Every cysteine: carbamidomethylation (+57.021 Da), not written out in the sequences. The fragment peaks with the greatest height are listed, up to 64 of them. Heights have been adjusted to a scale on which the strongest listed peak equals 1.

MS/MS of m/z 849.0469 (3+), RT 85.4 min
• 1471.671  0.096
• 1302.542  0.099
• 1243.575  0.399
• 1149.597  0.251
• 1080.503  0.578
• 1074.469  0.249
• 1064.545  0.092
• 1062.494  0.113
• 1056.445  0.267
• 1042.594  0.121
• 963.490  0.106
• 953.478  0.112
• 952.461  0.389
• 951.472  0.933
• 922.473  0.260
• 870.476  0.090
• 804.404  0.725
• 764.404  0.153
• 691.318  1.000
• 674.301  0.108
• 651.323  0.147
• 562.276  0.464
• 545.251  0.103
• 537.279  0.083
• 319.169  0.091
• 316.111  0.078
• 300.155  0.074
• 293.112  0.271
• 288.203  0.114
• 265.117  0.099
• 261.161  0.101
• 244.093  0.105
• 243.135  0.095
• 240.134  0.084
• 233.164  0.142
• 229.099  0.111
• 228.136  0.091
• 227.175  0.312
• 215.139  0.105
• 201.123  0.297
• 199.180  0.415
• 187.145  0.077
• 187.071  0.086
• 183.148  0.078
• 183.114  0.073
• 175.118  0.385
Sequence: LIADEDAGSDSPMYEFIENCLR
How sure: 90%
Also possible: none in contention
Modified residues: only the fixed ones; Chemical formula: C108H165N27O40S2; Error: +1.6 ppm; Matched intensity: 65%; Observed mass: 2544.119 Da; Stretches of unproven order: A3-S11, P12-M13, Y14-E15, N19-C20
Matched peaks:
| m/z | ion |
|---|---|
| 175.118 | y1 |
| 187.071 | internal AD |
| 199.180 | a2 |
| 215.139 | internal IE-CO |
| 227.175 | b2 |
| 229.099 | internal PM |
| 233.164 | internal FI-CO |
| 243.135 | internal IE |
| 244.093 | internal EN |
| 261.161 | internal FI |
| 265.117 | internal YE-CO |
| 288.203 | y2 |
| 293.112 | internal YE |
| 300.155 | internal IAD |
| 316.111 | internal ADE |
| 545.251 | y4-NH3 |
| 562.276 | y4 |
| 691.318 | y5 |
| 804.404 | y6 |
| 951.472 | y7 |
| 1056.445 | b11-H2O |
| 1062.494 | y8-H2O |
| 1243.575 | y9 |
| 1302.542 | b13 |
| 1471.671 | y11 |

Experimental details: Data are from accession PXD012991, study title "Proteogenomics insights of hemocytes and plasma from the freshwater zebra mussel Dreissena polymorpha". The sample originates from Dreissena polymorpha. Proteins were proteolysed with trypsin. Recorded on Q Exactive.